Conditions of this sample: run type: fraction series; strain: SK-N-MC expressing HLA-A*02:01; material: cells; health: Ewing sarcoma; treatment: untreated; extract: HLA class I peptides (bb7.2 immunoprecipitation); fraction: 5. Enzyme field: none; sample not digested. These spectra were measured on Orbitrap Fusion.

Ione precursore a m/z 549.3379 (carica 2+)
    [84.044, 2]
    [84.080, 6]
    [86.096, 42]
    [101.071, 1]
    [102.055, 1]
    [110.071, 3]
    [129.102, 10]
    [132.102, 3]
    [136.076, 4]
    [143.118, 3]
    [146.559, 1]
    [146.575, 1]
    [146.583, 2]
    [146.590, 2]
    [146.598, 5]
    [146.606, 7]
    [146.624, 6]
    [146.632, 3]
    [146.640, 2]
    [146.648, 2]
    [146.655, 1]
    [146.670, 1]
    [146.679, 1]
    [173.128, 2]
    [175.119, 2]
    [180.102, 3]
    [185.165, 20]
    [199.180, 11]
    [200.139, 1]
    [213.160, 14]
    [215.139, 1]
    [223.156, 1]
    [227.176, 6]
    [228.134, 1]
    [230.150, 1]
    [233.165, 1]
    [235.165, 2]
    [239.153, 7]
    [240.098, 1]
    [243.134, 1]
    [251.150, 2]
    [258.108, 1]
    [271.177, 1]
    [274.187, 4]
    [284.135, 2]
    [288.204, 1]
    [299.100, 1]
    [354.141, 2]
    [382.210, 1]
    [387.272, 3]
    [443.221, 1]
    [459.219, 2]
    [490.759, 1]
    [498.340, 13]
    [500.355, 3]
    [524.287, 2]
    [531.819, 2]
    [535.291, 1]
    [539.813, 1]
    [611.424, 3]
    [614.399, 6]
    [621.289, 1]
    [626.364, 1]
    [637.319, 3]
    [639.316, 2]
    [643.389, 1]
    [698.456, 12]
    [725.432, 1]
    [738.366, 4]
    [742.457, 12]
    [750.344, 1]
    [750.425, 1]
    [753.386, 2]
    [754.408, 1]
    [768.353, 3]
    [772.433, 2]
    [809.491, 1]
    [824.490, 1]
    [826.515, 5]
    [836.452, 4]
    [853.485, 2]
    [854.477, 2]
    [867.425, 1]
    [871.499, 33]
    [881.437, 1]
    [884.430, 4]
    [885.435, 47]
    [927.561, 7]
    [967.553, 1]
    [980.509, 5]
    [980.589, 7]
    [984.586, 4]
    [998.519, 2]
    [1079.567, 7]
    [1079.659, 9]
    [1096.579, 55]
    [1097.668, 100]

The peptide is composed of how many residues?
Its length is 9 residues.

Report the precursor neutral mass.
Take the m/z, subtract 1.00728, multiply what remains by 2, and you get 1096.661 Da.

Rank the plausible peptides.
LLEQNLIRV
How sure: 99%
Competing matches: nothing close

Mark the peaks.
84.044 immonium E-H2O, 86.096 immonium L/I, 101.071 immonium Q, 102.055 immonium E, 199.180 a2+, 227.176 b2+, 274.187 y2+, 387.272 y3+, 500.355 y4+, 614.399 y5+, 725.432 y6-NH3+, 742.457 y6+, 824.490 b7+, 853.485 y7-H2O+, 854.477 y7-NH3+, 871.499 y7+, 967.553 y8-NH3+, 980.589 b8+, 984.586 y8+, 1097.668 prec+
Likely interfering peptide: VIFTKFDEV [z=2] - 213.160 b2+, 637.319 y5+, 738.366 y6+, 885.435 y7+, 980.509 b8+, 998.519 y8+